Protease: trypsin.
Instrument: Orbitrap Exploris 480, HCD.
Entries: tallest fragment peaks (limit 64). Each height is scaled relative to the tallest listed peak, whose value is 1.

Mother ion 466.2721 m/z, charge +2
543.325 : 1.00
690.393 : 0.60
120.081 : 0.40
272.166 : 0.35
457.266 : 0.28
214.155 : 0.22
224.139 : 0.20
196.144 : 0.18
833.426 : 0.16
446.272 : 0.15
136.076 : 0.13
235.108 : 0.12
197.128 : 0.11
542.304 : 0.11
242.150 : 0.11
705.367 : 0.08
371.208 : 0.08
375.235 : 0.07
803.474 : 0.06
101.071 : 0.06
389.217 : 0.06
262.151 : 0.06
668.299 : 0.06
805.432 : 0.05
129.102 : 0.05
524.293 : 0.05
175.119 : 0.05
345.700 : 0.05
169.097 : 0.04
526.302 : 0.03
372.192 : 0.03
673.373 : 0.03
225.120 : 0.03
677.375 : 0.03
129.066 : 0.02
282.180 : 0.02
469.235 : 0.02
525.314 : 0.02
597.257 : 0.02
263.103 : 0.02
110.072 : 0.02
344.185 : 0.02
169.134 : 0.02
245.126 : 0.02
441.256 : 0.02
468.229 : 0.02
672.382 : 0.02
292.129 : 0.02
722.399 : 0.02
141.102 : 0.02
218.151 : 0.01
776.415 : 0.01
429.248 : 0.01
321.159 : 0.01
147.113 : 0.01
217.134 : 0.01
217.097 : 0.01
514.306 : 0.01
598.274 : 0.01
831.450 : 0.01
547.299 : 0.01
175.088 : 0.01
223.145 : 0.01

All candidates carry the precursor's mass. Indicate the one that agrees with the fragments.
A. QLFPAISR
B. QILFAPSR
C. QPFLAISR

Candidate A, QLFPAISR. b and y ions matched to peaks: 11 for A, 6 for B and 5 for C.

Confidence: near certain
Marked peaks: 101.071 a1, 120.081 Imm-F, 141.102 int PA-CO, 169.097 int PA, 175.119 y1, 214.155 a2, 224.139 b2-H2O, 225.120 b2-NH3, 242.150 b2, 245.126 y2-NH3, 262.151 y2, 272.166 y5²⁺, 282.180 int PAI, 345.700 y6²⁺, 371.208 b3-H2O, 372.192 b3-NH3, 375.235 y3, 389.217 b3, 429.248 y4-NH3, 446.272 y4, 457.266 prec-H2O²⁺, 525.314 y5-H2O, 526.302 y5-NH3, 543.325 y5, 672.382 y6-H2O, 673.373 y6-NH3, 690.393 y6, 803.474 y7